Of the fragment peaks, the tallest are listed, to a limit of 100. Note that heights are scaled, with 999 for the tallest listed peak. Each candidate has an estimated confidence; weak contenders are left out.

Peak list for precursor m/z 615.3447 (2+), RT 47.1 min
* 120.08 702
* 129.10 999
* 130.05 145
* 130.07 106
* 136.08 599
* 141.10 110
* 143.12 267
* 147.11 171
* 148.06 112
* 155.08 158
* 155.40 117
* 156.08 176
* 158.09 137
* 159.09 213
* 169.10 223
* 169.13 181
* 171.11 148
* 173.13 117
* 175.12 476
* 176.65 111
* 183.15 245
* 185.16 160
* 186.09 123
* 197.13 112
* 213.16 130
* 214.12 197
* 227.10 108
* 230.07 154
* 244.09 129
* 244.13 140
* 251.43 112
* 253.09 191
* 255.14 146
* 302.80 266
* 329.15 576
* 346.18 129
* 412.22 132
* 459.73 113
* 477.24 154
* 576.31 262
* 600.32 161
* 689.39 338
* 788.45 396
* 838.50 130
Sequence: VNDIVLVGGSTR (99%)
Error: -2.2 ppm
Intensity explained: 27%
Backbone bonds with an ion: 7 of 11
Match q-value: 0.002
Termini: one end was not made by the enzyme
Residues whose order the peaks leave open: V1-N2, G8-T11
Peak assignments: 158.09 = y1-NH3, 175.12 = y1, 214.12 = b2, 329.15 = b3, 346.18 = y3-NH3, 477.24 = y5, 576.31 = y6, 689.39 = y7, 788.45 = y8

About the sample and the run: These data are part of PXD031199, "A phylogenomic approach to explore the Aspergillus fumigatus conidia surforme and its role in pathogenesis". Sample conditions: material: conidial surface peptides (trypsin shaving); medium: potato dextrose agar. Protease: trypsin. The peptides were measured on Q Exactive HF.